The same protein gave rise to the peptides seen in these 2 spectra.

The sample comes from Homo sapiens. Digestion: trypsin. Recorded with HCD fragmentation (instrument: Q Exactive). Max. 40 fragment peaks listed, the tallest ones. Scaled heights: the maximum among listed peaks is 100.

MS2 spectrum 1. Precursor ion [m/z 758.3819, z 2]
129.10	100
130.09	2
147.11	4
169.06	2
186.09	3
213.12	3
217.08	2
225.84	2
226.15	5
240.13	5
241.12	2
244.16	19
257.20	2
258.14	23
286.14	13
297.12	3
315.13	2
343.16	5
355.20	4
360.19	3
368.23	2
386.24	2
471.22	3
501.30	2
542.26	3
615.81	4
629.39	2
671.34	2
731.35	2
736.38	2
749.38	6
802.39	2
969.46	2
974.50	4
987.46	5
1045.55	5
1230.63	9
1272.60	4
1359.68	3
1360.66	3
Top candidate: [+57.0215]-VEGQATDEKKEPK
Certainty: 85%
Runners-up: none close
Ions assigned: 129.10: a1, 258.14: a2, 244.16: y2, 286.14: b2, 1230.63: y11, 749.38: precursor-18^2, 226.15: y2-18, 343.16: b3, 1045.55: y9, 974.50: y8, 147.11: y1, 615.81: y11^2, 355.20: y3-18, 1272.60: b11, 471.22: b4, 186.09: int. GQ, 1359.68: y12, 297.12: int. EGQ-18, 542.26: b5, 629.39: y5, 386.24: int. EKK, 257.20: int. KK, 130.09: y1-17, 501.30: y4, 671.34: y12-18^2, 368.23: int. EKK-18, 315.13: int. EGQ, 217.08: int. TD

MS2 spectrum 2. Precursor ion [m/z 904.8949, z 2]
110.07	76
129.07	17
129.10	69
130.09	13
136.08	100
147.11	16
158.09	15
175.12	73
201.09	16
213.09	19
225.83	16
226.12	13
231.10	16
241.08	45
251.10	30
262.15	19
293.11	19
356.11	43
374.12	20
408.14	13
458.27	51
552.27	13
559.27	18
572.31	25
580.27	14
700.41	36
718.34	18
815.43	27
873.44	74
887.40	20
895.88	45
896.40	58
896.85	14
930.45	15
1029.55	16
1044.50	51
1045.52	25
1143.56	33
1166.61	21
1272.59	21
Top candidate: EEDYEVNDDKNPVSR
Certainty: 99%
Runners-up: none close
Ions assigned: 136.08: immonium Y, 175.12: y1, 458.27: y4, 1044.50: y9, 241.08: b2-18, 895.88: precursor-18^2, 356.11: b3-18, 700.41: y6, 1143.56: y10, 815.43: y7, 572.31: y5, 1272.59: y11, 374.12: b3, 293.11: int. YE, 262.15: y2, 718.34: y12^2, 231.10: a2, 158.09: y1-17, 930.45: y8, 408.14: int. EDY

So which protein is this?
SWI/SNF complex subunit SMARCC2 (SMARCC2, Q8TAQ2).

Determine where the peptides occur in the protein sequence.
EEDYEVNDDKNPVSR (254-268), VEGQATDEKKEPK (761-773).

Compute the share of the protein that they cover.
In residues: 28 of 1214, or 2%.